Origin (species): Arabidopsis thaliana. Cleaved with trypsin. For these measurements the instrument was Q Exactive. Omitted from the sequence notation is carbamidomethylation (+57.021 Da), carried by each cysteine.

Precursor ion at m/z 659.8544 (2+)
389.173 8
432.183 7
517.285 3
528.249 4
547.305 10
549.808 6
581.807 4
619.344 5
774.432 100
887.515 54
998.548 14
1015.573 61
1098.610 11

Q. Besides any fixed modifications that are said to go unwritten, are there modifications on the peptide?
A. Modified: yes (oxidation on M3).

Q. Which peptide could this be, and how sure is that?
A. GVM(+15.99)QILNCVIR
Certainty: 99%
Could also be: none found

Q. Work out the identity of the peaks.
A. y4 547.305; y6 774.432; y7 887.515; y8 1015.573; y9++ 581.807; y8-NH3 998.548; y9-CH4SO 1098.610; y9-CH4SO++ 549.808; b5-NH3 528.249

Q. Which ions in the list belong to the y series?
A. y4, y6, y7, y8 and y9.

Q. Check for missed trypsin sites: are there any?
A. No site was missed.

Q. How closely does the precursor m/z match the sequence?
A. Calculated m/z: 659.8521; error: +3.4 ppm.

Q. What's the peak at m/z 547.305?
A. The peak at m/z 547.305 comes from y4, that is, the last 4 residues (CVIR), charge 1+.